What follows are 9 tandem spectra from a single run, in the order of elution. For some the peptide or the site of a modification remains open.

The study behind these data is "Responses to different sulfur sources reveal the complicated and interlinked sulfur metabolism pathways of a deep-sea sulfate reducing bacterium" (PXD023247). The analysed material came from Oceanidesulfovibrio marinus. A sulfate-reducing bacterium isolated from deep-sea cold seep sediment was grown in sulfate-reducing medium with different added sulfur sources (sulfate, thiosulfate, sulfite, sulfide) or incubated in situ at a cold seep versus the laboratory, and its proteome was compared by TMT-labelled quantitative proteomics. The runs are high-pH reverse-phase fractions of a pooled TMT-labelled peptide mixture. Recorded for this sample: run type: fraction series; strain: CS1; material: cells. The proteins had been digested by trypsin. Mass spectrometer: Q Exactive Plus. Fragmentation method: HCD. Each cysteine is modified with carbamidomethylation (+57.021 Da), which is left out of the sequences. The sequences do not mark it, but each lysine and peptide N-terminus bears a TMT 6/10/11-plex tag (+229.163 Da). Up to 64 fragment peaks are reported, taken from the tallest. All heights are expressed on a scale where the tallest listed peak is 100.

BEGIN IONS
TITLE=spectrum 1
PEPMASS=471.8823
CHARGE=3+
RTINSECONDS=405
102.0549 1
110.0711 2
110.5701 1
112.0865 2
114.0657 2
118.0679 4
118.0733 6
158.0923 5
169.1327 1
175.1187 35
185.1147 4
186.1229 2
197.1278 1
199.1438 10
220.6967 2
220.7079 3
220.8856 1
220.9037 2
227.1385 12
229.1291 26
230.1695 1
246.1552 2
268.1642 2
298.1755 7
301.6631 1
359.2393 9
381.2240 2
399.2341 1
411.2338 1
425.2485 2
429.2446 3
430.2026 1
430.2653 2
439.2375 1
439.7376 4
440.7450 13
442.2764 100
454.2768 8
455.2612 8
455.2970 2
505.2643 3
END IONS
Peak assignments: 175.1187 -> y1 +R, 505.2643 -> b3 +GM[+15.9949]A, 158.0923 -> y1-NH3, 430.2026 -> y4-CH4SO, 102.0549 -> immonium E, 112.0865 -> immonium R-NH3, 230.1695 -> tag ion
Peptide call: GM[+15.9949]AASEQGM[+15.9949]DR
Posterior probability: 60%
Alternatives: none of these [40%]

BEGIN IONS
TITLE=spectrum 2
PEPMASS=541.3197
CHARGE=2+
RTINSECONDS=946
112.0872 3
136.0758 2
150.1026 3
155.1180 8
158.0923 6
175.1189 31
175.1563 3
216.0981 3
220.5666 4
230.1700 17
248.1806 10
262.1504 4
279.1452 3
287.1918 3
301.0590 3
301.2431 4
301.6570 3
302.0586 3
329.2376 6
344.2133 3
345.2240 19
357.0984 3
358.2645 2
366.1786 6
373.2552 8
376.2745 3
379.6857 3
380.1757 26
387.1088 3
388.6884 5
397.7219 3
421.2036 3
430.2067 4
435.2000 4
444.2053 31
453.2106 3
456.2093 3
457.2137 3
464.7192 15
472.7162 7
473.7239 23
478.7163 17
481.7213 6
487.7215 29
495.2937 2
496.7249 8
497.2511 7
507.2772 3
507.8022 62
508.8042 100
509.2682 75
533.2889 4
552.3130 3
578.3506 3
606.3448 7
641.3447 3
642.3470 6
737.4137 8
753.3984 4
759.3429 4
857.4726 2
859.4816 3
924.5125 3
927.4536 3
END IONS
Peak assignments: 175.1189 -> y1 +R, 345.2240 -> y3 +GL, 753.3984 -> y7, 329.2376 -> b1 +V, 737.4137 -> b5, 397.7219 -> b6++ +G, 158.0923 -> y1-NH3, 301.2431 -> a1, 112.0872 -> immonium R-NH3, 230.1700 -> tag ion
Peptide call: VHGVDGLR
Posterior probability: 90%
Mods: only the fixed ones
Precursor mass error: +0.5 ppm
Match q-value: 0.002
Protein's organism: Oceanidesulfovibrio marinus

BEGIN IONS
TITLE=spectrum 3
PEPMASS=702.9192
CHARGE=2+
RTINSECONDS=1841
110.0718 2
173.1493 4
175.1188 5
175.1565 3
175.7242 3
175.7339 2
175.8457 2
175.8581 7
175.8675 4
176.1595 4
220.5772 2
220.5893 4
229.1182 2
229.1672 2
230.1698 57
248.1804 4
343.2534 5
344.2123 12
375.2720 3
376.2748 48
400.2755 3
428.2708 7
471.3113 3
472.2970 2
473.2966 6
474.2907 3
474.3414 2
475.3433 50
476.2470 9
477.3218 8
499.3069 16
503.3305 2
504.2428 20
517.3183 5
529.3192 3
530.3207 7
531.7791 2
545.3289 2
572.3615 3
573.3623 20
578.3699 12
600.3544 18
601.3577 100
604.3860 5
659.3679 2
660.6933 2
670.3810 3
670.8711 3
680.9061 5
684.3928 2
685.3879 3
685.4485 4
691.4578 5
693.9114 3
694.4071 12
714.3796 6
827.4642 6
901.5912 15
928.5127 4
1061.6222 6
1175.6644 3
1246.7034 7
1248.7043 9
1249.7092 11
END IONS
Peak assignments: 376.2748 -> y1 +K, 477.3218 -> y2 +T, 578.3699 -> y3 +T, 691.4578 -> y4 +L, 901.5912 -> y6 +PL, 1061.6222 -> y7 +C, 344.2123 -> b1 +N, 504.2428 -> b2 +C, 714.3796 -> b4 +PL, 827.4642 -> b5 +L, 928.5127 -> b6 +T, 476.2470 -> a2, 693.9114 -> parent-H2O++, 694.4071 -> parent-NH3++, 230.1698 -> tag ion
Peptide call: NCPLLTTK
Posterior probability: 99%
Mods: only the fixed ones
Precursor mass error: +1.9 ppm
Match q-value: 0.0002
Protein's organism: Oceanidesulfovibrio marinus

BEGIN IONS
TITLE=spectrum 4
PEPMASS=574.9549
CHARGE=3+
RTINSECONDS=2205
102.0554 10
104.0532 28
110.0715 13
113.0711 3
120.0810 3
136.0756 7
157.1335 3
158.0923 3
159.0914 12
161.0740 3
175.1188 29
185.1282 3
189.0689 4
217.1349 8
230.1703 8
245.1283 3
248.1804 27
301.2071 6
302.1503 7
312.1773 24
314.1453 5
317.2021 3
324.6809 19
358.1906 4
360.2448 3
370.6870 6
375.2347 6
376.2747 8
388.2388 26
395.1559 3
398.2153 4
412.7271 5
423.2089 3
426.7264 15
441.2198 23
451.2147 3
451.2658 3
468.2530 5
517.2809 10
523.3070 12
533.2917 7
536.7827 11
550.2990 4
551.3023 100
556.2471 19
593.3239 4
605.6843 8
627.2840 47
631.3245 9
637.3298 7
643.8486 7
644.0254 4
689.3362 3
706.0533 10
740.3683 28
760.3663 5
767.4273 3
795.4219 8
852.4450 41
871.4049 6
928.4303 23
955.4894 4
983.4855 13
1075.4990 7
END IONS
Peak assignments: 175.1188 -> y1 +R, 312.1773 -> y2 +H, 441.2198 -> y3 +E, 556.2471 -> y4 +D, 627.2840 -> y5 +A, 314.1453 -> y5++, 740.3683 -> y6 +L, 370.6870 -> y6++, 871.4049 -> y7 +M, 928.4303 -> y8 +G, 1075.4990 -> y9 +F, 301.2071 -> b1 +A, 388.2388 -> b2 +S, 551.3023 -> b3 +Y, 795.4219 -> b5 +PF, 852.4450 -> b6 +G, 983.4855 -> b7 +M, 158.0923 -> y1-NH3, 423.2089 -> y3-H2O, 533.2917 -> b3-H2O, 360.2448 -> a2, 523.3070 -> a3, 767.4273 -> a5, 955.4894 -> a7, 157.1335 -> int(LA-CO), 161.0740 -> int(GM-CO), 185.1282 -> int(LA), 189.0689 -> int(GM), 217.1349 -> int(PF-CO), 245.1283 -> int(PF), 302.1503 -> int(PFG), 102.0554 -> immonium E, 104.0532 -> immonium M, 110.0715 -> immonium H, 120.0810 -> immonium F, 136.0756 -> immonium Y, 230.1703 -> tag ion
Peptide call: ASYPFGMLADEHR
Posterior probability: 99%
Mods: only the fixed ones
Precursor mass error: +1.8 ppm
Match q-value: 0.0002

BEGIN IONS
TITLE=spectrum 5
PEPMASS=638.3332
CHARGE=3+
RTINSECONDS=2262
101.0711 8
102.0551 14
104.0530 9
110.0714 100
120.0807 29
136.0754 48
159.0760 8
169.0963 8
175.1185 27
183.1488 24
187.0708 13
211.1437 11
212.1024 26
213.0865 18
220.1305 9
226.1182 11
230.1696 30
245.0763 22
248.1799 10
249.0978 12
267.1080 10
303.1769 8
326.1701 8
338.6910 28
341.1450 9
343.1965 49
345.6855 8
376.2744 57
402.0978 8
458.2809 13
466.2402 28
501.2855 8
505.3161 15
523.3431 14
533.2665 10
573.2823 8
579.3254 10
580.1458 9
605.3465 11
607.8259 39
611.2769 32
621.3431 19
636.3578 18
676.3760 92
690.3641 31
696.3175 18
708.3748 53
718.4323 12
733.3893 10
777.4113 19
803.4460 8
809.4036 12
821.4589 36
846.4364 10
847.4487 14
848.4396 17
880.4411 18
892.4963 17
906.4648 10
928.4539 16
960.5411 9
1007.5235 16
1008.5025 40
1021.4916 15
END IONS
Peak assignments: 175.1185 -> y1 +R, 303.1769 -> y2 +Q, 466.2402 -> y3 +Y, 579.3254 -> y4 +I, 676.3760 -> y5 +P, 338.6910 -> y5++, 906.4648 -> y7 +ET, 1021.4916 -> y8 +D, 458.2809 -> b2 +VE, 621.3431 -> b3 +Y, 708.3748 -> b4 +S, 821.4589 -> b5 +L, 892.4963 -> b6 +A, 1007.5235 -> b7 +D, 690.3641 -> b4-H2O, 803.4460 -> b5-H2O, 101.0711 -> immonium Q, 102.0551 -> immonium E, 136.0754 -> immonium Y, 230.1696 -> tag ion
Peptide call: VEYSLADETPIYQR
Posterior probability: 99%
Mods: only the fixed ones
Precursor mass error: -0.2 ppm
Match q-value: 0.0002
Protein's organism: Oceanidesulfovibrio marinus

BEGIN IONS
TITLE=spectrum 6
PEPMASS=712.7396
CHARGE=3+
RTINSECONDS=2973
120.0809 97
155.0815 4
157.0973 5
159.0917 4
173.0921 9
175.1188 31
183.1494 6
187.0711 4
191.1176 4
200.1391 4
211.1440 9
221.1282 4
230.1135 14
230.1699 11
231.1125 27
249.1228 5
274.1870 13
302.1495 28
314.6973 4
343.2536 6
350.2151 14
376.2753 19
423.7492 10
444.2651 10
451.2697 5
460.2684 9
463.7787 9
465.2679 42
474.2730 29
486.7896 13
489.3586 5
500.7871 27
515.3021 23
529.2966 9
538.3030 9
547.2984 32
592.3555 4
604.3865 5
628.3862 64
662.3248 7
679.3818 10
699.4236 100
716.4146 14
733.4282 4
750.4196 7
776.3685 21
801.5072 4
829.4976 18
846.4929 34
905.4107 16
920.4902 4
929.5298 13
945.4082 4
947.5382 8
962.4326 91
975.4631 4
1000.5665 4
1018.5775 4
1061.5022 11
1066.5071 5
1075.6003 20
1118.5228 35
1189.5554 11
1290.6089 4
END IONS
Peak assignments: 376.2753 -> y1 +K, 592.3555 -> y3 +SE, 679.3818 -> y4 +S, 750.4196 -> y5 +A, 343.2536 -> b1 +I, 716.4146 -> b6, 829.4976 -> b7 +I, 920.4902 -> y7-CH4SO, 801.5072 -> a7, 230.1699 -> tag ion
Peptide call: IASSAGIPLLSM[+15.9949]ASSEK
Posterior probability: 90%
Mods: oxidation on M12
Precursor mass error: +2.6 ppm
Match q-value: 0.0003
Apparently also in the isolation window: VDAIAFTAGVGENDSWVR, charge 3, m/z 712.70; its peaks: 175.1188 -> y1, 274.1870 -> y2, 444.2651 -> b2, 460.2684 -> y3, 515.3021 -> b3, 547.2984 -> y4, 628.3862 -> b4, 662.3248 -> y5, 699.4236 -> b5, 776.3685 -> y6, 846.4929 -> b6, 905.4107 -> y7, 947.5382 -> b7, 962.4326 -> y8, 1018.5775 -> b8, 1061.5022 -> y9, 1075.6003 -> b9, 1118.5228 -> y10, 1189.5554 -> y11, 1290.6089 -> y12

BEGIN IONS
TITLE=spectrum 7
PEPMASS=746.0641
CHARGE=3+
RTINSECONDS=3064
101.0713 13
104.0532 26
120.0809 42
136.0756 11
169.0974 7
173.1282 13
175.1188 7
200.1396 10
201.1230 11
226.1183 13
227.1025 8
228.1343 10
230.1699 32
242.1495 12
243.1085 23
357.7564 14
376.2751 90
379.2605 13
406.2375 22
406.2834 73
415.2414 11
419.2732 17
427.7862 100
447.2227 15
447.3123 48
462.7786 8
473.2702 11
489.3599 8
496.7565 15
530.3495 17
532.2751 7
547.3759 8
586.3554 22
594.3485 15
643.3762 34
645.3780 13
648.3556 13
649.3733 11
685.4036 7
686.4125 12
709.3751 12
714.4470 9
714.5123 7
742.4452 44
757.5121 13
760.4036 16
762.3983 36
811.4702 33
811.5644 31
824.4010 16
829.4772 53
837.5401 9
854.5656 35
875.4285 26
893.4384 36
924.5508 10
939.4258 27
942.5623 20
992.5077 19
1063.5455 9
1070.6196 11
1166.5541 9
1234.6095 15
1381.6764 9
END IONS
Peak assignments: 376.2751 -> y1 +K, 447.3123 -> y2 +A, 594.3485 -> y3 +M[+15.9949], 709.3751 -> y4 +D, 824.4010 -> y5 +D, 939.4258 -> y6 +D, 1166.5541 -> y8 +NL, 473.2702 -> b2 +GW, 586.3554 -> b3 +L, 643.3762 -> b4 +G, 742.4452 -> b5 +V, 829.4772 -> b6 +S, 942.5623 -> b7 +I, 1070.6196 -> b8 +Q, 530.3495 -> y3-CH4SO, 645.3780 -> y4-CH4SO, 760.4036 -> y5-CH4SO, 875.4285 -> y6-CH4SO, 811.4702 -> b6-H2O, 924.5508 -> b7-H2O, 714.4470 -> a5, 101.0713 -> immonium Q, 104.0532 -> immonium M, 230.1699 -> tag ion
Peptide call: GWLGVSIQNLDDDM[+15.9949]AK
Posterior probability: 99%
Mods: oxidation on M14
Precursor mass error: +4.2 ppm
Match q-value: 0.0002
Protein's organism: Oceanidesulfovibrio marinus

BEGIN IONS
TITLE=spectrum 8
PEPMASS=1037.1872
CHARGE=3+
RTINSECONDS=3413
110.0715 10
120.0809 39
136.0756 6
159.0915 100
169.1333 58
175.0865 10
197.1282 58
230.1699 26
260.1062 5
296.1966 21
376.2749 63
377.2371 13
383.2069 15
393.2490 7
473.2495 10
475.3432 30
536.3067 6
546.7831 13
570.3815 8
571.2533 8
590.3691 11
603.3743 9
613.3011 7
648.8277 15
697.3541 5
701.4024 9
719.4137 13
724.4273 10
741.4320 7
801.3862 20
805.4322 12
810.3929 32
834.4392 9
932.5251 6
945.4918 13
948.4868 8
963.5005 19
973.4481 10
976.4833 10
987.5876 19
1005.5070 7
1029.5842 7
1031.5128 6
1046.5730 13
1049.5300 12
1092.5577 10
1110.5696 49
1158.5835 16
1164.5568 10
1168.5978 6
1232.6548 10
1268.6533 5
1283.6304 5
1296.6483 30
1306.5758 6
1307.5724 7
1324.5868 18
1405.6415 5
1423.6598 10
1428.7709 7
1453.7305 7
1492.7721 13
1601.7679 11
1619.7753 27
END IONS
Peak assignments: 376.2749 -> y1 +K, 536.3067 -> y2 +C, 1168.5978 -> y7, 1283.6304 -> y8 +D, 1453.7305 -> y10 +GI, 976.4833 -> y14++, 377.2371 -> b1 +F, 1158.5835 -> b8, 1031.5128 -> parent-NH3+++, 110.0715 -> immonium H, 120.0809 -> immonium F, 136.0756 -> immonium Y, 159.0915 -> immonium W, 230.1699 -> tag ion
Peptide call: FPEITEPDPTYHGIDFWDALCK
Posterior probability: 90%
Mods: only the fixed ones
Precursor mass error: +2.9 ppm
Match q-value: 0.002

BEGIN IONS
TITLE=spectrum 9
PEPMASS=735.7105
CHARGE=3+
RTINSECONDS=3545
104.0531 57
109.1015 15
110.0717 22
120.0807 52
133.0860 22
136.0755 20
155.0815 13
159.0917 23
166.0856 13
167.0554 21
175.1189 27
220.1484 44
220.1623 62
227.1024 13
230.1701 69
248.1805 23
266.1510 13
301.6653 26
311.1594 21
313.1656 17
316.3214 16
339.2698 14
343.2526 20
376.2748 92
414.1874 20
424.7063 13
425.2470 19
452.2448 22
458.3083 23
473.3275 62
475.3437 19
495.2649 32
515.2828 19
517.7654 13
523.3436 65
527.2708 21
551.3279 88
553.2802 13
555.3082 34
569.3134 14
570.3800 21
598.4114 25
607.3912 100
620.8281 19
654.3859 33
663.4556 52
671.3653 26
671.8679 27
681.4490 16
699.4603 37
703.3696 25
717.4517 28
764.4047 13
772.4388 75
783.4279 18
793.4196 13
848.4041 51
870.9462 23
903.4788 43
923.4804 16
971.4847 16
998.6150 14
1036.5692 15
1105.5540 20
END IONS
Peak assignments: 376.2748 -> y1 +K, 523.3436 -> y2 +F, 654.3859 -> y3 +M, 783.4279 -> y4 +E, 343.2526 -> b1 +I, 570.3800 -> b4 +AGV, 772.4388 -> b6 +SD, 903.4788 -> b7 +M, 1105.5540 -> b9 +MA, 923.4804 -> y6-CH4SO, 1036.5692 -> y7-CH4SO, 104.0531 -> immonium M, 120.0807 -> immonium F, 230.1701 -> tag ion
Peptide call: IAGVSDMMALGM[+15.9949]EMFK
Posterior probability: 90%
Alternatives: IAGVSDMM[+15.9949]ALGMEMFK [5%]
Mods: oxidation on M12
Precursor mass error: -1.0 ppm
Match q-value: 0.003
Protein's organism: Oceanidesulfovibrio marinus